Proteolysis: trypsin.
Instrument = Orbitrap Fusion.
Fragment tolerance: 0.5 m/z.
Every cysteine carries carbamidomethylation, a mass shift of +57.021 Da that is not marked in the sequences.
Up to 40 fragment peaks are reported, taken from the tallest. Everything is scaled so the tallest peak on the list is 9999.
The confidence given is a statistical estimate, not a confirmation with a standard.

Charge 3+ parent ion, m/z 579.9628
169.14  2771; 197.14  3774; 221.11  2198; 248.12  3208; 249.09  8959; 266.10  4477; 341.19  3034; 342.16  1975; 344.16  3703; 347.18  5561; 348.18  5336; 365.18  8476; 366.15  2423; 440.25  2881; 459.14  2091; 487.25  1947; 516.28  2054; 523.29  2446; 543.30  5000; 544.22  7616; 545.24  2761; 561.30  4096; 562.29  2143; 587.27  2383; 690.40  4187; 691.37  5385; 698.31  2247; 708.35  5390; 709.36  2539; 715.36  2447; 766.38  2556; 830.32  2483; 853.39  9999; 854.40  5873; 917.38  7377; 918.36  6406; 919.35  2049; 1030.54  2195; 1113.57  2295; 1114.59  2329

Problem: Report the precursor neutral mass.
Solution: Applying (m/z − 1.00728) × 3 yields 1736.867 Da.

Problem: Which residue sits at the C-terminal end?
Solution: Lysine, K.

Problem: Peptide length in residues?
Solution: The peptide is 15 residues long.

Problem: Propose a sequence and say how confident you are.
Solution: QHVPVFISDQM[+15.9949]VGHK (prob. 99%)

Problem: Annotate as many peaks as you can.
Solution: {"221.11": "y4^2", "248.12": "b2-H2O", "249.09": "b2-NH3", "266.10": "b2", "341.19": "y3", "344.16": "y9^3", "347.18": "b3-H2O", "365.18": "b3", "366.15": "b3 M+1", "440.25": "y4", "459.14": "y8^2", "543.30": "b5-H2O", "544.22": "b5-NH3", "545.24": "b5-NH3 M+1", "561.30": "b5", "587.27": "y5", "690.40": "b6-H2O or b12-H2O^2", "691.37": "b6-NH3", "698.31": "y6-NH3", "708.35": "b6", "709.36": "b6 M+1", "715.36": "y6", "830.32": "y7", "917.38": "y8", "1030.54": "y9"}